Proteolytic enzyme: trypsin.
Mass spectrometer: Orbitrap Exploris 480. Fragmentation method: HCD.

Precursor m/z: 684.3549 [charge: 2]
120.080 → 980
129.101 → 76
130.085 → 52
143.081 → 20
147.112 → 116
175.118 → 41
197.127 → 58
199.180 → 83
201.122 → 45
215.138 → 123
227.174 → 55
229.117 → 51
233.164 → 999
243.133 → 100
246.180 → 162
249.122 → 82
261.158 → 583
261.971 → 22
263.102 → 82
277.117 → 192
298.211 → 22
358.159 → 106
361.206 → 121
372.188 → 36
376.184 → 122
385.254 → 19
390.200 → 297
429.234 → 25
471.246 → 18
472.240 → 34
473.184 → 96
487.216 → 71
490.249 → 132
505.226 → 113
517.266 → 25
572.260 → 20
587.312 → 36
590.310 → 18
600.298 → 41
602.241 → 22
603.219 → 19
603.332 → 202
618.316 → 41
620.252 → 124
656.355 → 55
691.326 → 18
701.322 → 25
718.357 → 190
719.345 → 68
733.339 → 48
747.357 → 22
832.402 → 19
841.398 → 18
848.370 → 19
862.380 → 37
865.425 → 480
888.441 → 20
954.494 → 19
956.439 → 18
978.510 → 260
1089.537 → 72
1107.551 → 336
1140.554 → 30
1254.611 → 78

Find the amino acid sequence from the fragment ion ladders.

The precursor's neutral mass is 1366.695 Da, given m/z 684.3549 and charge 2+.

Reading from the C-terminal end, the y series starts at water plus a proton (19.018):
y1 147.112: +128.094 = K
y2 246.180: +99.068 = V
y3 361.206: +115.026 = D
y4 490.249: +129.043 = E
y5 603.332: +113.083 = L/I
y6 718.357: +115.025 = D
y7 865.425: +147.068 = F
y8 978.510: +113.085 = L/I
y9 1107.551: +129.041 = E
y10 1254.611: +147.060 = F
Step from the final y ion to the whole peptide (MH+): 113.09 = L/I

Series: b; read from: N-terminus; start: a proton (1.007):
b2 261.158: +260.151 = a mass that would fit F + L/I
b3 390.200: +129.042 = E

The spectrum matches LFEIFDLEDVK, whose calculated mass is 1366.702 Da. The ladders do not distinguish L from I.

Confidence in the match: 0.99
Peak identities: 147.112 = y1, 246.180 = y2, 361.206 = y3, 490.249 = y4, 603.332 = y5, 718.357 = y6, 865.425 = y7, 978.510 = y8, 1107.551 = y9, 1254.611 = y10, 261.158 = b2, 390.200 = b3, 129.101 = y1-H2O, 130.085 = y1-NH3, 472.240 = y4-H2O, 1089.537 = y9-H2O, 372.188 = b3-H2O, 233.164 = a2, 201.122 = DL-CO internal, 215.138 = EI-CO internal, 229.117 = DL internal, 243.133 = EI internal, 249.122 = FE-CO internal, 263.102 = FD internal, 277.117 = FE internal, 358.159 = DLE internal, 376.184 = IFD internal, 473.184 = DLED internal, 505.226 = EIFD internal, 120.080 = imm. F